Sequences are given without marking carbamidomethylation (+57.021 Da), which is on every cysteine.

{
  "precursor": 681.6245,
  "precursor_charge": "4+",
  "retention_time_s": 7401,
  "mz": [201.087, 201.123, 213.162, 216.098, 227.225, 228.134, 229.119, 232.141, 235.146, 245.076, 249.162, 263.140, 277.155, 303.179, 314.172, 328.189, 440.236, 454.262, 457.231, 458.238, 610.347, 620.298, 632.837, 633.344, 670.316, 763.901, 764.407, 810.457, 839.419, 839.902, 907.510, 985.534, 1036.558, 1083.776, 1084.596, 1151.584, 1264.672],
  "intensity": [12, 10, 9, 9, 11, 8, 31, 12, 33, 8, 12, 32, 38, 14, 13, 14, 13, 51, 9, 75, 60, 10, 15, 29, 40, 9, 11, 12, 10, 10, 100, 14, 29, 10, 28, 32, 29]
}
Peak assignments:
y2	303.179
y3	440.236
y5	610.347
y7	810.457
y8	907.510
y8^2	454.262
y9	1036.558
y10	1151.584
y11	1264.672
y11^2	632.837
y13^2	763.901
b11	985.534
b12	1084.596
int(SI)	201.123
int(VL)	213.162
int(SQ)	216.098
int(LD)	229.119
int(YV-CO)	235.146
int(DE)	245.076
int(LY-CO)	249.162
int(YV)	263.140
int(LY)	277.155
int(VLD)	328.189
int(VLDE)	457.231
y13^2 13C	764.407
Best candidate: LASQIGSGLTGVLYVLDEPSIGLHQR
Confidence: highly likely, 90%
Theoretical neutral mass: 2722.4654 Da; Mass error: +1.3 ppm; Matched intensity: 72%; Bonds covered: 11 of 25; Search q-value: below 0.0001; Source protein: UvrABC system protein A (uvrA, A1B4A0); Protein's organism: Paracoccus denitrificans; Neutral mass: 2722.469 Da; Order not fixed by the main ion series: L1-G11, Y14-V15, S20-I21, G22-L23, Q25-R26

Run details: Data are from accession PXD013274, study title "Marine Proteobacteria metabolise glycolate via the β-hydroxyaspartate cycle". The sample derives from Paracoccus denitrificans PD1222. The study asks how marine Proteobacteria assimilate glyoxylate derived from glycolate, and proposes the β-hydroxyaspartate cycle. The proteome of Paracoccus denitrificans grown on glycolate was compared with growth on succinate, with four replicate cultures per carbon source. Sample conditions: strain: PD1222; material: cells; time: mid-exponential phase; extract: SDS lysate, tryptic peptides (SP3). Proteins were proteolysed with trypsin. The instrument used was Q Exactive.